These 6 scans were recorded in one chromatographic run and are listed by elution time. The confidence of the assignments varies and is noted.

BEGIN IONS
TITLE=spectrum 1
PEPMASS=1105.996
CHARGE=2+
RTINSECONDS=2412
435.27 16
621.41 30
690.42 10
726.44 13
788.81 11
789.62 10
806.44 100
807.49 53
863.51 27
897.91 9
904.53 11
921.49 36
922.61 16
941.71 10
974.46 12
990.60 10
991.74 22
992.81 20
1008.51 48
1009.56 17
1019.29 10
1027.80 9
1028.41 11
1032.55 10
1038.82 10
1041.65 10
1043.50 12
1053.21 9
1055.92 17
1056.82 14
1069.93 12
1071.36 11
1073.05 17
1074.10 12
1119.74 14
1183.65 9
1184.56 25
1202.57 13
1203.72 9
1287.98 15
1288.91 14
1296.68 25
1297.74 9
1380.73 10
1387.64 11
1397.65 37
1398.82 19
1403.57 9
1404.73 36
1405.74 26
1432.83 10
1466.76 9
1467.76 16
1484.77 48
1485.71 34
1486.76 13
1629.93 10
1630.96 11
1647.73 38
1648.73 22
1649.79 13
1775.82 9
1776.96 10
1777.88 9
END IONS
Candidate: VGATSFYSTC(cam)QSN(deam)GKWSNSK selected as M+1
Match probability: 65%
Alternative assignments: nothing close
What each peak is: 435.27 y(4) | 621.41 y(5) | 726.44 b(7) | 806.44 y(7) | 807.49 y(7) isotope | 897.91 y(15)^2+ | 904.53 y(8)-17 | 921.49 y(8) | 922.61 y(8) isotope | 941.71 y(16)^2+ | 990.60 y(9)-18 | 1008.51 y(9) | 1009.56 y(9) isotope | 1032.55 b(19)^2+ | 1055.92 y(19)^2+ | 1184.56 b(11)-18 | 1202.57 b(11) | 1203.72 b(11) isotope | 1296.68 y(11) | 1297.74 y(11) isotope | 1387.64 b(13)-17 | 1397.65 y(12) | 1398.82 y(12) isotope | 1404.73 b(13) | 1405.74 b(13) isotope | 1484.77 y(13) | 1485.71 y(13) isotope | 1647.73 y(14) | 1648.73 y(14) isotope | 1775.82 b(16) | 1776.96 b(16) isotope

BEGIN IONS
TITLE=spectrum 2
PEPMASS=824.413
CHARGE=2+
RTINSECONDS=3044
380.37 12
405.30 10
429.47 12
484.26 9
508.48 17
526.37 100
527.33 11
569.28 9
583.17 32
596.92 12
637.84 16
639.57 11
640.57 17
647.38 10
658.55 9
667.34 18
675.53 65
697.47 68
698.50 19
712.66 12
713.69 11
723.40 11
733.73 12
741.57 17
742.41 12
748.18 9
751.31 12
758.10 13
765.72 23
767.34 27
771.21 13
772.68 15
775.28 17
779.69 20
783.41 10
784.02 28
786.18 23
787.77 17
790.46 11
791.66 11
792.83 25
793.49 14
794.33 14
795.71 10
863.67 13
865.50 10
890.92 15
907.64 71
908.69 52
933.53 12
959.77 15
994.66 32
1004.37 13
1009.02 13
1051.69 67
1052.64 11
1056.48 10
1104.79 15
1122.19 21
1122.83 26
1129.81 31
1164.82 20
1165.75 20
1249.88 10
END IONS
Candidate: FC(triox)GQLGSPLGNPPGKK
Match probability: 90%
Alternative assignments: nothing close
Cleavages seen: 9 of 15
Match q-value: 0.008
Species: Homo sapiens
What each peak is: 429.47 y(4) | 484.26 b(4) | 508.48 y(5)-18 | 526.37 y(5) | 527.33 y(5) isotope | 569.28 a(5) | 583.17 y(12)^2+ | 640.57 y(6) | 675.53 y(14)^2+ | 697.47 y(7) | 698.50 y(7) isotope | 723.40 b(7)-18 | 741.57 b(7) | 907.64 y(9) | 908.69 y(9) isotope | 933.53 b(9)-18 | 994.66 y(10) | 1051.69 y(11) | 1052.64 y(11) isotope | 1164.82 y(12)

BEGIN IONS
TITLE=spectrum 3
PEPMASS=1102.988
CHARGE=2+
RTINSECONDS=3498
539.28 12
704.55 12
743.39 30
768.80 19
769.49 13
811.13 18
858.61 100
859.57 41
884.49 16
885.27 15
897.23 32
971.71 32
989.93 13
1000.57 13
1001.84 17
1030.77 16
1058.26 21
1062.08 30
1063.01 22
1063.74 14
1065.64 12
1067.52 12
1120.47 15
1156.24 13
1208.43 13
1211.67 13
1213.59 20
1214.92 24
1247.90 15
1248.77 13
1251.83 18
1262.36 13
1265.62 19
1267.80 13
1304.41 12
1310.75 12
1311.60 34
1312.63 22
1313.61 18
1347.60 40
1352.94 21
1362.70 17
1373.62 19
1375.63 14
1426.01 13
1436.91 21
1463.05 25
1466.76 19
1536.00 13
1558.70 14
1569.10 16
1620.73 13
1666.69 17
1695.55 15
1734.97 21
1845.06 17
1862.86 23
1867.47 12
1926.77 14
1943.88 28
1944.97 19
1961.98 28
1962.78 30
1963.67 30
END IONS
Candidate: KC(cam)SYTEDAQC(triox)IDGTIEVPK
Match probability: 90%
Alternative assignments: nothing close
Cleavages seen: 9 of 18
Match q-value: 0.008
Species: Homo sapiens
What each peak is: 539.28 b(4) | 743.39 y(7) | 769.49 b(6) | 811.13 b(14)^2+ | 858.61 y(8) | 859.57 y(8) isotope | 884.49 b(7) | 971.71 y(9) | 1065.64 b(9)-18 | 1347.60 b(11) | 1436.91 y(13) | 1620.73 b(14) | 1862.86 b(16) | 1943.88 b(17)-18 | 1944.97 b(17)-18 isotope | 1961.98 b(17)

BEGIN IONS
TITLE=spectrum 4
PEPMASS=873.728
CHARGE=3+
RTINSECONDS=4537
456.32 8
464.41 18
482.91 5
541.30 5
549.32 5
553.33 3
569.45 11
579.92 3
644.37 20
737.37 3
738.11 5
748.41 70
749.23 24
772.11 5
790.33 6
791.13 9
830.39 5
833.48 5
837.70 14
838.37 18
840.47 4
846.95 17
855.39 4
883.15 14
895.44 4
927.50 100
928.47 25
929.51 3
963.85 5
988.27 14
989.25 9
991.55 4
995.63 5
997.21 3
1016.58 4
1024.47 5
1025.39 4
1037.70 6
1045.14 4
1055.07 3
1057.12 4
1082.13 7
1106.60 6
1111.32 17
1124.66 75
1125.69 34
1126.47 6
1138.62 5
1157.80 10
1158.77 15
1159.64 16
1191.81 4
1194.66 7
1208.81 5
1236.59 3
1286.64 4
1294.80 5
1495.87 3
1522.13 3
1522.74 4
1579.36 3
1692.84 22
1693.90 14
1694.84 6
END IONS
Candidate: unassigned

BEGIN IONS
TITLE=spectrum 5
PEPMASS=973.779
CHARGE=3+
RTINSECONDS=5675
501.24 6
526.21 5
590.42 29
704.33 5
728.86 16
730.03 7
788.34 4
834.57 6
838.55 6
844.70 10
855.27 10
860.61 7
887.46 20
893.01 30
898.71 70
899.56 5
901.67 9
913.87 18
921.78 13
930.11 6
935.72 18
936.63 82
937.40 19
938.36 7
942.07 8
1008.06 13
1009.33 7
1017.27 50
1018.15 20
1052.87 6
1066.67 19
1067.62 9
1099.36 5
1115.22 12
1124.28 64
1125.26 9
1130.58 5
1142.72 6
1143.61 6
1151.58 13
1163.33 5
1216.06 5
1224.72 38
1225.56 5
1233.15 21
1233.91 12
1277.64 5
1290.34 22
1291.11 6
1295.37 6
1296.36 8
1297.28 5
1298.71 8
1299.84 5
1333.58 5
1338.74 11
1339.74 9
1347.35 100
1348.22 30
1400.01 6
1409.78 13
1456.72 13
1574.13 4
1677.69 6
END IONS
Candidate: LLNNW(diox)DVC(cam)ADMVGTFTDTEDPAKFK
Match probability: 85%
Alternative assignments: nothing close
Cleavages seen: 13 of 24
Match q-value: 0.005
Species: Homo sapiens
What each peak is: 590.42 y(5) | 728.86 y(13)^2+ | 788.34 b(6) | 834.57 y(7) | 887.46 b(7) | 898.71 y(23)^3+ | 901.67 y(16)^2+ | 935.72 b(16)^2+ | 1008.06 y(18)-18^2+ | 1017.27 y(18)^2+ | 1066.67 y(19)^2+ | 1115.22 y(20)-18^2+ | 1124.28 y(20)^2+ | 1151.58 y(10) | 1233.15 y(21)^2+ | 1290.34 y(22)^2+ | 1298.71 y(11) | 1299.84 y(11) isotope | 1347.35 y(23)^2+ | 1456.72 y(13)

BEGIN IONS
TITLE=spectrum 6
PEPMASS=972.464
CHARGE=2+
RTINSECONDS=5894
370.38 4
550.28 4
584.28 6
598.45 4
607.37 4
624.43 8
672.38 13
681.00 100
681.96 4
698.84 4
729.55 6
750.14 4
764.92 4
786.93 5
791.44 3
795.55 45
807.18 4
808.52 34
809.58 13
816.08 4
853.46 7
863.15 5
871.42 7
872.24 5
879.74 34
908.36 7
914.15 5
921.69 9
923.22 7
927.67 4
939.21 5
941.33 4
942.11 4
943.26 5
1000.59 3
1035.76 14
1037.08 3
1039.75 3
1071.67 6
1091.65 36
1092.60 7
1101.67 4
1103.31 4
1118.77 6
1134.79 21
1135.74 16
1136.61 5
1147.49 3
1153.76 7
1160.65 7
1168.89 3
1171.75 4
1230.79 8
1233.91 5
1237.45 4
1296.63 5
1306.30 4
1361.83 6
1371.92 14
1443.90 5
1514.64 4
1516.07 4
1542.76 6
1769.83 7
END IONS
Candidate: (fo)-NPDNDIRPWC(cam)FVLNR
Match probability: 85%
Alternative assignments: nothing close
Cleavages seen: 8 of 14
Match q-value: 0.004
Species: Homo sapiens
What each peak is: 584.28 b(5) | 624.43 y(9)^2+ | 681.00 y(10)^2+ | 791.44 y(6)-17 | 795.55 y(12)^2+ | 808.52 y(6) | 809.58 y(6) isotope | 853.46 b(7) | 1091.65 y(8) | 1092.60 y(8) isotope | 1136.61 b(9) | 1230.79 y(9)-17 | 1296.63 b(10) | 1542.76 b(12) | 1769.83 b(14)

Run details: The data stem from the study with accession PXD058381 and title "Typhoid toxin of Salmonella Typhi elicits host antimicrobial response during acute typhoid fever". The analysed material came from Homo sapiens. Plasma immunodepleted of 14 abundant proteins (MARS-14), acetone precipitated, S-Trap trypsin digestion; nanoLC (125 min gradient, C18) on Orbitrap Elite, label-free quantification with MaxQuant. Digestion: trypsin. Run on LTQ Orbitrap Elite, fragmented with CID. Fragment m/z values are accurate only to about 0.5.